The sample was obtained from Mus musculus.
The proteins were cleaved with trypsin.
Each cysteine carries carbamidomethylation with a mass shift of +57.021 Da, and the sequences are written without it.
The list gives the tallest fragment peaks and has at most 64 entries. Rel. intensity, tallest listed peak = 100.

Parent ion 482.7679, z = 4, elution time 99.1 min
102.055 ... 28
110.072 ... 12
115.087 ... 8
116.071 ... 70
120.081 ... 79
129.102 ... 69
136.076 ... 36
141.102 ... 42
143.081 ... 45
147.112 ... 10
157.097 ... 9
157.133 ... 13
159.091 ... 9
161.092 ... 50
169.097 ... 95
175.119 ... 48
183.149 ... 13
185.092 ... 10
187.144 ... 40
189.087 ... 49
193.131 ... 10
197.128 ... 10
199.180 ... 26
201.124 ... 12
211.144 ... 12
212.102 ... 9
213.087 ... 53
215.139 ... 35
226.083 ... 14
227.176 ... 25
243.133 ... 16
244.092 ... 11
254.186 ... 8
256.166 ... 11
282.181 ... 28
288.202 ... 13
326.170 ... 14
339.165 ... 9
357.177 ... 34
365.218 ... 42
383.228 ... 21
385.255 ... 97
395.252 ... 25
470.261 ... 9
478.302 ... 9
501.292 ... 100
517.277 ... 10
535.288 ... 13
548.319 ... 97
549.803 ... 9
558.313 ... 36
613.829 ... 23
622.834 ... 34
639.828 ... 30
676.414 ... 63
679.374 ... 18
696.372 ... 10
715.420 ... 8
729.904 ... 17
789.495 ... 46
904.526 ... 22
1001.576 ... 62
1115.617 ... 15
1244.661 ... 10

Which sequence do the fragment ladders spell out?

The uncharged mass of the precursor at m/z 482.7679 (4+) is 1927.042 Da.

y series (read from the C-terminus; start 19.018, water plus a proton):
y1 175.119: +156.101 = R
y2 288.202: +113.083 = L/I
y3 385.255: +97.053 = P
y4 548.319: +163.064 = Y
y5 676.414: +128.095 = K
y6 789.495: +113.081 = L/I
y7 904.526: +115.031 = D
y8 1001.576: +97.050 = P
y9 1115.617: +114.041 = N
y10 1244.661: +129.044 = E
End of the y ladder to MH+: 683.39 = residues not identified by this step

b series, N-terminal residue first, counted from a proton (1.007):
b2 189.087: +188.080 = maybe G + M, or S + T; order not shown
b4 357.177: +168.090 = maybe A + P; order not shown
b5 470.261: +113.084 = L/I

From b 470.261, y 1244.661 and the neutral mass: 214.14 = maybe L/I + T; order not shown

Partial sequence: (188.080 Da)(168.090 Da)L(214.14 Da)ENPDLKYPLR. Mass does not tell L from I, so L stands for either.

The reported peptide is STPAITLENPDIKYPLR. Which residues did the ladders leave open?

Gap 188.080 -> ST (188.080)
Gap 168.090 -> PA (168.090)
Gap 214.14 -> TL (214.132)
Its calculated mass is 1927.041 Da, and the precursor gives 1927.042.

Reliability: 99%
Annotation:
- 175.119: y1
- 288.202: y2
- 385.255: y3
- 193.131: y3++
- 548.319: y4
- 676.414: y5
- 789.495: y6
- 395.252: y6++
- 904.526: y7
- 1001.576: y8
- 501.292: y8++
- 1115.617: y9
- 558.313: y9++
- 1244.661: y10
- 622.834: y10++
- 679.374: y11++
- 729.904: y12++
- 189.087: b2
- 357.177: b4
- 470.261: b5
- 549.803: y9-NH3++
- 613.829: y10-H2O++
- 339.165: b4-H2O
- 161.092: a2
- 141.102: PA-CO internal
- 169.097: PA internal
- 183.149: PL-CO internal
- 185.092: PD-CO internal
- 187.144: IT-CO internal
- 197.128: IT-H2O internal
- 211.144: PL internal
- 212.102: NP internal
- 213.087: PD internal
- 215.139: IT internal
- 226.083: EN-H2O internal
- 243.133: LE internal
- 244.092: EN internal
- 282.181: PAI internal
- 326.170: PDI internal
- 383.228: TPAI internal
- 102.055: E immonium
- 136.076: Y immonium